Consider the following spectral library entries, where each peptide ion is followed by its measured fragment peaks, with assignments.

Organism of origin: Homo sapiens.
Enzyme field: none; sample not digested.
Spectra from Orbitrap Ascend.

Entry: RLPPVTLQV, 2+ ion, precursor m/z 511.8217
118.086 14 y1
120.081 36
129.102 27
132.102 10
136.076 15
157.134 54
173.129 35
187.144 15
201.123 12
203.103 43
215.139 48
219.134 20
223.108 43
228.135 36 y2-H2O
229.119 28 y2-NH3
231.098 28
233.165 16
242.150 13
243.135 11
245.078 10
246.145 11 y2
249.124 15
254.137 31
270.193 10 b2
277.119 11
300.156 19
302.134 13
347.230 10
354.697 10
366.250 10
369.249 14
380.247 14 b7-H2O^2
387.219 59
462.238 11
491.353 15
494.299 22
523.189 10
532.792 9
544.263 10
563.367 43 b5
593.367 12
621.378 11
629.326 15
646.404 100 b6-H2O
664.415 100 b6
676.384 23
722.404 12
749.506 43 a7
750.419 11
761.436 16
773.345 46
773.432 78
775.401 10
776.383 9
777.499 76 b7
791.358 49
821.457 48
837.436 92
886.434 9
887.428 13
892.353 10
904.439 13
905.558 31 b8
932.529 32
Estimated probability: 0.99